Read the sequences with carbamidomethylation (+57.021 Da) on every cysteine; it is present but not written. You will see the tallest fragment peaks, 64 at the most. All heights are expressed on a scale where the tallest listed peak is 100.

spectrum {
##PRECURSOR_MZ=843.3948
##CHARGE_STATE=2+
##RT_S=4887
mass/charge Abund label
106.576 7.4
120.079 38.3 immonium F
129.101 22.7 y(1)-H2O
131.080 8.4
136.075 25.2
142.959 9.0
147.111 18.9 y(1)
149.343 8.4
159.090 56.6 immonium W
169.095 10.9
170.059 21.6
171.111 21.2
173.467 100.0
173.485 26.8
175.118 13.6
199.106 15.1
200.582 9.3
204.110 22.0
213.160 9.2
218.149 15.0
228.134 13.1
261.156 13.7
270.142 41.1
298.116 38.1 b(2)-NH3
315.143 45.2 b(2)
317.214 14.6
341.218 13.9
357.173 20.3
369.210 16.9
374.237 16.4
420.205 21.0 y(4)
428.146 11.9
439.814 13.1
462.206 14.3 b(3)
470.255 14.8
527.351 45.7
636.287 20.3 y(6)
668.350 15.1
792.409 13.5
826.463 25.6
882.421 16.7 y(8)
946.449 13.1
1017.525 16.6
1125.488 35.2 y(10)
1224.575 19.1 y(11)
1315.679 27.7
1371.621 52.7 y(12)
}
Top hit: WQFVDQFVSESGEK
Certainty: 99%
Mods: none
Elemental formula: C77H108N18O25
Monoisotopic mass: 1684.7733 Da
Precursor mass error: +1.0 ppm
Explained intensity: 37%
Backbone bonds with an ion: 7 of 13
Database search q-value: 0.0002

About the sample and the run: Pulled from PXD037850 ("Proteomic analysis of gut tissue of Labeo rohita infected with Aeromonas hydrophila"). The origin of the sample is Labeo rohita. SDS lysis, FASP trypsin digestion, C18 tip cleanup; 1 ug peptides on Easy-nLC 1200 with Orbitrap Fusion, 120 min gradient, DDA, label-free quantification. The sample: material: intestine tissue; treatment: vehicle (PBS injection); time: 48 hours post infection. The protease used was trypsin. Acquisition details: instrument Orbitrap Fusion, fragmentation HCD.